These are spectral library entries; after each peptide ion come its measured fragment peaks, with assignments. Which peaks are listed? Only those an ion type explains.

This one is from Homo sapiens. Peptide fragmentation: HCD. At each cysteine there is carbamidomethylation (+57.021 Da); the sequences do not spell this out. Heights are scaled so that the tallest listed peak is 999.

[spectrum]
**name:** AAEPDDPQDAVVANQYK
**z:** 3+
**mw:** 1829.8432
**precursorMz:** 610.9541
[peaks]
101.071: 127 <immonium Q>
102.055: 322 <immonium E>
115.087: 374 <a2>
129.102: 275 <y1-H2O>
130.086: 148 <y1-NH3>
136.075: 450 <immonium Y>
143.081: 663 <b2>
143.117: 169 <internal-AV-CO>
147.112: 205 <y1>
171.112: 112 <internal-AV>
201.087: 146 <internal-AE>
226.117: 204 <internal-PQ>
272.123: 305 <b3>
310.174: 133 <y2>
328.112: 482 <internal-PDD>
341.145: 305 <internal-DPQ>
552.277: 325 <y4>
599.227: 228 <b6>
623.313: 749 <y5>
668.249: 304 <internal-PDDPQD>
722.381: 999 <y6>
821.453: 345 <y7>
892.475: 123 <y8>
939.358: 144 <b9>
1007.509: 273 <y9>
1010.401: 202 <b10>
Reliability: secure, 99%

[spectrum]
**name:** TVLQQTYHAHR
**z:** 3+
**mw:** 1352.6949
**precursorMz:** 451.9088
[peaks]
110.073: 127 <immonium H>
173.131: 999 <a2>
175.121: 148 <y1>
201.126: 212 <b2>
242.153: 157 <internal-LQ>
312.181: 98 <y2>
383.220: 173 <y3>
447.724: 49 <y7-H2O++>
448.219: 58 <y7-NH3++>
511.755: 112 <y8-H2O++>
512.249: 136 <y8-NH3++>
520.280: 179 <y4>
577.304: 204 <y9++>
683.347: 130 <y5>
784.395: 207 <y6>
912.455: 337 <y7>
Reliability: secure, 99%

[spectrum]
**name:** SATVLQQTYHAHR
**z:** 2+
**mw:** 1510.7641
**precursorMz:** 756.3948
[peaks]
110.073: 73 <immonium H>
131.083: 140 <a2>
159.079: 194 <b2>
173.131: 155 <internal-TV-CO>
175.121: 443 <y1>
201.126: 98 <internal-TV>
242.117: 647 <b3-H2O>
242.153: 85 <internal-LQ>
260.127: 661 <b3>
312.182: 347 <y2>
331.203: 108 <a4>
341.186: 747 <b4-H2O>
359.197: 404 <b4>
383.219: 394 <y3>
444.287: 70 <a5>
454.272: 185 <b5-H2O>
472.281: 146 <b5>
520.280: 383 <y4>
577.302: 57 <y9++>
683.347: 304 <y5>
784.396: 537 <y6>
894.446: 86 <y7-H2O>
895.427: 118 <y7-NH3>
912.455: 669 <y7>
1023.497: 191 <y8-NH3>
1040.515: 999 <y8>
1129.587: 64 <b10>
1136.584: 150 <y9-NH3>
1153.603: 733 <y9>
1200.617: 68 <b11>
1252.662: 111 <y10>
1337.672: 92 <b12>
Reliability: secure, 99%

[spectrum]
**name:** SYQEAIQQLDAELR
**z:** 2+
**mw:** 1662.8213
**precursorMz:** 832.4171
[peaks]
136.076: 390 <immonium Y>
175.119: 478 <y1>
223.108: 819 <a2>
230.114: 147 <internal-QE-CO>
251.102: 190 <b2>
258.108: 335 <internal-QE>
288.203: 339 <y2>
292.129: 165 <internal-YQ>
311.135: 152 <internal-QEA-H2O>
329.145: 321 <internal-QEA>
379.161: 197 <b3>
488.282: 568 <y4>
508.203: 234 <b4>
579.240: 190 <b5>
603.310: 283 <y5>
716.394: 278 <y6>
827.422: 145 <y7-NH3>
844.453: 452 <y7>
955.480: 297 <y8-NH3>
972.508: 999 <y8>
1085.594: 970 <y9>
1156.632: 665 <y10>
1285.672: 533 <y11>
1413.726: 160 <y12>
Reliability: secure, 99%